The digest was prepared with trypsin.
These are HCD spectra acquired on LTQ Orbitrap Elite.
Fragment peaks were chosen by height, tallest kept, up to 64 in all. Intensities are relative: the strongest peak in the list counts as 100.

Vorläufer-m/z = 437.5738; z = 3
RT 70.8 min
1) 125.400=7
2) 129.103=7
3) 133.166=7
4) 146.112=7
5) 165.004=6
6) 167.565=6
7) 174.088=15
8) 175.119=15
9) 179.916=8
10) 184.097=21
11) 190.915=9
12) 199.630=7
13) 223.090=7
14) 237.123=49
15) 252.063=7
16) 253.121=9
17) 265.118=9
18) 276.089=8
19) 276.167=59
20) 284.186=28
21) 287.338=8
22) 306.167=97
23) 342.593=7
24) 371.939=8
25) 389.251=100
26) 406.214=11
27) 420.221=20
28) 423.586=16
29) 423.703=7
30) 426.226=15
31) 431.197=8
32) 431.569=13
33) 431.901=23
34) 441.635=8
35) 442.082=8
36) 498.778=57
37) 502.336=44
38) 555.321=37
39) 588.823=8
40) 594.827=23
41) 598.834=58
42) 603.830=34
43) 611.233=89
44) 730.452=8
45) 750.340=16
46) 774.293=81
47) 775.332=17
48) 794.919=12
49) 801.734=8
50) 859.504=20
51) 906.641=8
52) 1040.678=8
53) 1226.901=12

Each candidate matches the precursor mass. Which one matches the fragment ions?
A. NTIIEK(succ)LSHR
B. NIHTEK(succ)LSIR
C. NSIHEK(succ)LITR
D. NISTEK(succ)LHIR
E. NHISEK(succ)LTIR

Answer: C
b and y ions matched: 2 for A, 2 for B, 8 for C, 3 for D and 6 for E.

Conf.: 99%
Ions assigned:
| m/z | ion |
|---|---|
| 174.09 | a2 |
| 175.12 | y1 |
| 276.17 | y2 |
| 389.25 | y3 |
| 431.57 | precursor-H2O 3+ |
| 431.90 | precursor-NH3 3+ |
| 498.78 | y7 2+ |
| 502.34 | y4 |
| 555.32 | y8 2+ |
| 598.83 | y9 2+ |
| 730.45 | y5 |